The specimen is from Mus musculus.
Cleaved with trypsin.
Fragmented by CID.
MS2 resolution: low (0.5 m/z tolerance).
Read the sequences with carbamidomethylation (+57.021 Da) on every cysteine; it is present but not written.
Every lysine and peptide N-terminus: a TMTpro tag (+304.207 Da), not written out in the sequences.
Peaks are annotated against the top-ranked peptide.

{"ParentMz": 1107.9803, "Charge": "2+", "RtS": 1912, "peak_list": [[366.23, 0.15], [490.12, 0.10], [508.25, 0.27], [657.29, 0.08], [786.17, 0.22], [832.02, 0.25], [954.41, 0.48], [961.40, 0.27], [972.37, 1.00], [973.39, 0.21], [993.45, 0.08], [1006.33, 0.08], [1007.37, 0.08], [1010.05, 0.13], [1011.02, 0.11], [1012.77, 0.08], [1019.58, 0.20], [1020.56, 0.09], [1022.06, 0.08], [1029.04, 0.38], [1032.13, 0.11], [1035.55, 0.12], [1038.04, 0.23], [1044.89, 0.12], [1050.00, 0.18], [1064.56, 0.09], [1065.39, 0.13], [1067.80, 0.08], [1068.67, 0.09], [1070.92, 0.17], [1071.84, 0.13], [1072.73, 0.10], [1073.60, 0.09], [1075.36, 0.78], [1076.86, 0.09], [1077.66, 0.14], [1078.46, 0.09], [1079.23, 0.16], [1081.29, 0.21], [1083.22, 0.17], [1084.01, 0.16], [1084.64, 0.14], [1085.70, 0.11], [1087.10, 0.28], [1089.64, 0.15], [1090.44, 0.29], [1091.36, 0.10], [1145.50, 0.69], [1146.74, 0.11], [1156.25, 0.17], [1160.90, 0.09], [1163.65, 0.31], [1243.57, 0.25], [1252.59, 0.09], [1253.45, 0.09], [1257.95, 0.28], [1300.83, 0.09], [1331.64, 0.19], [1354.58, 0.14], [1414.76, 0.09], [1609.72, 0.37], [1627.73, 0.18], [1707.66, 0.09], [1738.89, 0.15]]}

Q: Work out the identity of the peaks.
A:
508.25	y4
786.17	y6
972.37	y8
1087.10	y9
961.40	b5
1243.57	b7
1707.66	b11
490.12	y4-H2O
1156.25	y10-H3PO4
1145.50	b7-H3PO4
1331.64	b9-H3PO4
1609.72	b11-H3PO4
973.39	y8 M+1

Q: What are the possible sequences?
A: IEREES[+79.9663]DGEYDEFGR - secure, 99%

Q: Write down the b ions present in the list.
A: b5, b7 and b11.

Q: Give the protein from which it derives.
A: Zinc finger Ran-binding domain-containing protein 2 (Zranb2, Q9R020), residues 115 to 129.

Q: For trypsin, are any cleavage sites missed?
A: 1, located after R3.